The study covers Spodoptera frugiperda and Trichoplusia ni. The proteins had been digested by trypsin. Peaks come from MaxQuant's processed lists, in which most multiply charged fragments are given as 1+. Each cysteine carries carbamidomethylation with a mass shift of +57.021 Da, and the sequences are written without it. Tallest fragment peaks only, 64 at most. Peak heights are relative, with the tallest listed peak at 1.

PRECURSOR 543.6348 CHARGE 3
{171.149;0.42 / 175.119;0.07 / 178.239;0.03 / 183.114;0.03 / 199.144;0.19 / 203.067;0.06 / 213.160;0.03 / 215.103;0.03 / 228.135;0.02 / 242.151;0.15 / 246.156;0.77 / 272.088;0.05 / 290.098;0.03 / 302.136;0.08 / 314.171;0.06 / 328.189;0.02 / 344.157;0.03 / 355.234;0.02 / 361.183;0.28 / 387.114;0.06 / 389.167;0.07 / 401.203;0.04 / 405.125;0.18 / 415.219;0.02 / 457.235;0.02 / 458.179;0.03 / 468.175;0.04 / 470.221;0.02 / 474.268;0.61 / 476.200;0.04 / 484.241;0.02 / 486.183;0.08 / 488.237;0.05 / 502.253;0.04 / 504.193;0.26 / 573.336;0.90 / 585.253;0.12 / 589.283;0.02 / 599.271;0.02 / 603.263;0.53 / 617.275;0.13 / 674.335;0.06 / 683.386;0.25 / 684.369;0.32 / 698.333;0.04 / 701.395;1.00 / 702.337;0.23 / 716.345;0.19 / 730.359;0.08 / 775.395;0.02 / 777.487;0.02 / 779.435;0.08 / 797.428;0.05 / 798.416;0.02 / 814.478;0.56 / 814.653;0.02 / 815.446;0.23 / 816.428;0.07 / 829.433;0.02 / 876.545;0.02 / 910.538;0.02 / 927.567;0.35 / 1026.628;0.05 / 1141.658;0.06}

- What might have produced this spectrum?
  VVDSSDVLLQVLDAR, 0.99

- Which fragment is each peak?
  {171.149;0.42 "a(2)" / 175.119;0.07 "y(1)" / 178.239;0.03 "n/a" / 183.114;0.03 "n/a" / 199.144;0.19 "b(2)" / 203.067;0.06 "int. DS" / 213.160;0.03 "int. VL" / 215.103;0.03 "int. VD" / 228.135;0.02 "int. QV" / 242.151;0.15 "int. LQ" / 246.156;0.77 "y(2)" / 272.088;0.05 "int. DSS-H2O" / 290.098;0.03 "int. DSS" / 302.136;0.08 "int. VDS" / 314.171;0.06 "b(3)" / 328.189;0.02 "int. DVL" / 344.157;0.03 "y(3)-NH3" / 355.234;0.02 "int. LLQ" / 361.183;0.28 "y(3)" / 387.114;0.06 "n/a" / 389.167;0.07 "int. VDSS" / 401.203;0.04 "b(4)" / 405.125;0.18 "int. DSSD" / 415.219;0.02 "int. SDVL" / 457.235;0.02 "n/a" / 458.179;0.03 "n/a" / 468.175;0.04 "n/a" / 470.221;0.02 "b(5)-H2O" / 474.268;0.61 "y(4)" / 476.200;0.04 "n/a" / 484.241;0.02 "n/a" / 486.183;0.08 "n/a" / 488.237;0.05 "b(5)" / 502.253;0.04 "n/a" / 504.193;0.26 "n/a" / 573.336;0.90 "y(5)" / 585.253;0.12 "b(6)-H2O" / 589.283;0.02 "n/a" / 599.271;0.02 "n/a" / 603.263;0.53 "b(6)" / 617.275;0.13 "n/a" / 674.335;0.06 "a(7)" / 683.386;0.25 "y(6)-H2O" / 684.369;0.32 "y(6)-NH3" / 698.333;0.04 "n/a" / 701.395;1.00 "y(6)" / 702.337;0.23 "b(7)" / 716.345;0.19 "n/a" / 730.359;0.08 "n/a" / 775.395;0.02 "n/a" / 777.487;0.02 "n/a" / 779.435;0.08 "n/a" / 797.428;0.05 "n/a" / 798.416;0.02 "n/a" / 814.478;0.56 "y(7)" / 814.653;0.02 "n/a" / 815.446;0.23 "n/a" / 816.428;0.07 "n/a" / 829.433;0.02 "n/a" / 876.545;0.02 "n/a" / 910.538;0.02 "y(8)-NH3" / 927.567;0.35 "y(8)" / 1026.628;0.05 "y(9)" / 1141.658;0.06 "y(10)"}

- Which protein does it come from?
  Nucleolar GTP-binding protein 2 (LOC113501444, A0A7E5WCK4, Trichoplusia ni), residues 218 to 232.

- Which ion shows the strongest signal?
  m/z 701.395 is labelled y(6), which refers to the last 6 residues (QVLDAR), charge 1+.

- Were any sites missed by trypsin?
  It has none.